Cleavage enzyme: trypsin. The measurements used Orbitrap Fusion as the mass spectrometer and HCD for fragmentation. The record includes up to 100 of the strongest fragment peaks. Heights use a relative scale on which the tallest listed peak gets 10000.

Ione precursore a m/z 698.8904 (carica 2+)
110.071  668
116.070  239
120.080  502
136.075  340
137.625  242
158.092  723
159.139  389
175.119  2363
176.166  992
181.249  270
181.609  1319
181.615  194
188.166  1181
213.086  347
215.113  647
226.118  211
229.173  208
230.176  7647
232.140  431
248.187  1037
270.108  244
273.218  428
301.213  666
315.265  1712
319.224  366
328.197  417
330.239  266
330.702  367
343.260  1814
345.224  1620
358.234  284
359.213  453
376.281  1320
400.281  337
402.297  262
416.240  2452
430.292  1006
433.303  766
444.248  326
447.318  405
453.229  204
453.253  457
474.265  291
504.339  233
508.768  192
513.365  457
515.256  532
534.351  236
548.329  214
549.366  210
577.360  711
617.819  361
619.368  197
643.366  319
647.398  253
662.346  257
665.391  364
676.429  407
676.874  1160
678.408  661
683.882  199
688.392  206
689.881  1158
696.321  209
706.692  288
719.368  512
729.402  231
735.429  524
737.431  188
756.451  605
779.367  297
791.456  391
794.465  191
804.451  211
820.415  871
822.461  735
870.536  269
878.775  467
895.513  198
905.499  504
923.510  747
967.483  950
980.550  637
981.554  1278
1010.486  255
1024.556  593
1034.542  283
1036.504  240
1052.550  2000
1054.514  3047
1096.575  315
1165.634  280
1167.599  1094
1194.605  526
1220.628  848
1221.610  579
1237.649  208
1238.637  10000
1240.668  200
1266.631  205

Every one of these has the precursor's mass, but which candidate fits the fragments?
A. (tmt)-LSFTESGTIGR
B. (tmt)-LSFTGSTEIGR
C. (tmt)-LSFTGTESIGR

B, sequence (tmt)-LSFTGSTEIGR. Matching the b and y ions to the spectrum gives 13 for A, 18 for B and 15 for C.

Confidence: 99%
Peak annotations:
1054.514 → y10
175.119 → y1
1052.550 → b8
343.260 → b1
315.265 → a1
345.224 → y3
689.881 → p-H2O++
430.292 → b2
967.483 → y9
820.415 → y8
923.510 → b7
822.461 → b6
158.092 → y1-NH3
577.360 → b3
678.408 → b4
215.113 → y2-NH3
1024.556 → a8
735.429 → b5
719.368 → y7
905.499 → b7-H2O
120.080 → imm(F)
232.140 → y2
328.197 → y3-NH3
474.265 → y4
1034.542 → b8-H2O
1165.634 → b9
402.297 → a2
662.346 → y6
1036.504 → y10-H2O
804.451 → b6-H2O
549.366 → a3
895.513 → a7
794.465 → a6